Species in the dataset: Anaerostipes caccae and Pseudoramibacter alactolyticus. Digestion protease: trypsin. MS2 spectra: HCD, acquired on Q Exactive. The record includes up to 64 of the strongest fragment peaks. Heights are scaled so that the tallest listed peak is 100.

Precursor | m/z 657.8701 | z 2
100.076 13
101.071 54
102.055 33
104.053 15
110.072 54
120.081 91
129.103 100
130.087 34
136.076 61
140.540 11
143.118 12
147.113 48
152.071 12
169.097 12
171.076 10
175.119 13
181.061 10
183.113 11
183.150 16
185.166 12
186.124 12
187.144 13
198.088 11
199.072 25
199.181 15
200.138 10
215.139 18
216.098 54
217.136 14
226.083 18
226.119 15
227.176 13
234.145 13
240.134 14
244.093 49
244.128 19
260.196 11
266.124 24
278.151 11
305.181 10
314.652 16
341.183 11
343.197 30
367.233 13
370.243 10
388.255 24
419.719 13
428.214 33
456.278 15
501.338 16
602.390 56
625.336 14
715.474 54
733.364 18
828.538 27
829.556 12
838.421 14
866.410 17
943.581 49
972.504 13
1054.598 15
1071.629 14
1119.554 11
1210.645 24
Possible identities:
1) NEQDLITLQIK, probability 99%
Elemental formula: C57H99N15O20
Precursor error: +5.0 ppm
Species: Anaerostipes caccae
Measured neutral mass: 1313.726 Da
Order not shown by the fragments: N1-E2, D4-L5
Ion assignments: imm(Q) 101.07, imm(E) 102.06, y1-H2O 129.10, y1-NH3 130.09, y1 147.11, a2 216.10, b2-H2O 226.08, b2 244.09, y2 260.20, internal-TLQ 343.20, y3-H2O 370.24, y3 388.26, internal-ITLQ 456.28, y4 501.34, y5 602.39, y6 715.47, y8 943.58, y9-NH3 1054.60, y9 1071.63